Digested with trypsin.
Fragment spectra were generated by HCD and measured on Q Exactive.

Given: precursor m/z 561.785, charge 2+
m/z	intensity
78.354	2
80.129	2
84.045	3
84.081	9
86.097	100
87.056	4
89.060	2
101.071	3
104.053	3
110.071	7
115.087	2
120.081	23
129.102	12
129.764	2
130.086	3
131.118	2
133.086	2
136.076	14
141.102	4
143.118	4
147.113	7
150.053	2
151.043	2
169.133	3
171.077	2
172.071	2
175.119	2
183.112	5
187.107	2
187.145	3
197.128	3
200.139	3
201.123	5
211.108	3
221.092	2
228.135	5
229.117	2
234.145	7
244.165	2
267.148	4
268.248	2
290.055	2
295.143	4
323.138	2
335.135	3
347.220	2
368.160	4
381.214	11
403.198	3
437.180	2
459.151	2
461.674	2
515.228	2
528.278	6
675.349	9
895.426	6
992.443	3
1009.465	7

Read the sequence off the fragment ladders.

The precursor ion at m/z 561.785 carries charge 2+, so its neutral mass is 1121.555 Da.

y ladder, read from the C-terminal end, beginning with water plus a proton (19.018):
y1 147.113: +128.095 = K
y2 234.145: +87.032 = S
y3 381.214: +147.069 = F
y4 528.278: +147.064 = F
y5 675.349: +147.071 = F
y7 895.426: +220.077 = perhaps G + Y (order unknown)
y8 1009.465: +114.039 = N
The whole peptide (MH+) lies 113.10 above the last y ion, matching L/I

What the steps support is LN[220.077]FFFSK; they leave the rest open. L is written for L/I.

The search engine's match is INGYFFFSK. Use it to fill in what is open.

GY accounts for the 220.077 gap (calc. 220.085).
Total: 1121.555 Da calculated, 1121.555 Da from the precursor.

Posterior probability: 0.99
Fragment matches:
84.081: K-NH3 immonium
86.097: L/I immonium
87.056: N immonium
120.081: F immonium
129.102: y1-H2O
130.086: y1-NH3
136.076: Y immonium
147.113: y1
172.071: int NG
200.139: a2
211.108: b2-NH3
221.092: int GY
228.135: b2
234.145: y2
267.148: b3-H2O
295.143: int FF
335.135: int NGY
368.160: int GYF
381.214: y3
515.228: int GYFF
528.278: y4
675.349: y5
895.426: y7
992.443: y8-NH3
1009.465: y8